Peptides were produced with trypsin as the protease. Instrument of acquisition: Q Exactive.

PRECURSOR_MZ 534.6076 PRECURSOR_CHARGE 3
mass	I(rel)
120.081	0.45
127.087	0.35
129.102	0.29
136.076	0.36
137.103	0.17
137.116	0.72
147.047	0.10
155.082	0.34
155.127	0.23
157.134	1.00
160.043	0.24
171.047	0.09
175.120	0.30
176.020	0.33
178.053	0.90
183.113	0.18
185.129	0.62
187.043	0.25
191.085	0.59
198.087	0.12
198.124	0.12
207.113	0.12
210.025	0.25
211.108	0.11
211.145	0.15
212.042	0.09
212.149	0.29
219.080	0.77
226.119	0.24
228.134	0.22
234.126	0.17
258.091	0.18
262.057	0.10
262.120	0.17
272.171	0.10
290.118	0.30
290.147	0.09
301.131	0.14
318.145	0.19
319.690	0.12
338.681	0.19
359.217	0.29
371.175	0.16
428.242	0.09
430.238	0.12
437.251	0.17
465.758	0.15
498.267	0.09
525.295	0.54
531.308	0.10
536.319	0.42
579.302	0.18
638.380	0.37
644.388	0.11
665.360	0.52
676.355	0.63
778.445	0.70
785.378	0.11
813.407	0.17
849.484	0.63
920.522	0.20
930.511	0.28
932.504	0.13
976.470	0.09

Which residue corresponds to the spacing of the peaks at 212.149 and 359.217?
The spacing comes out at 147.068. That corresponds to phenylalanine (F), residue mass 147.068.

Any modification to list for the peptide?
Yes. What should be reported: a heavy SILAC label on K5 and a heavy SILAC label on K13.

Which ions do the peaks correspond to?
137.116 (y1-H2O), 676.355 (y6), 120.081 (F immonium), 136.076 (Y immonium), 359.217 (y3), 212.149 (y2), 155.127 (y1), 228.134 (b2), 338.681 (y6++), 579.302 (y5), 813.407 (y7), 211.108 (b2-NH3), 976.470 (y8)

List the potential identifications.
INFDK(+8.01)YHPGYFGK(+8.01)
Match confidence: 99%
Lower-ranked matches: none

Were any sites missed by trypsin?
None.

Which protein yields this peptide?
Large ribosomal subunit protein uL15 (RPL27A, P46776), residues 43 to 55.

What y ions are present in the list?
y1, y2, y3, y5, y6, y7 and y8.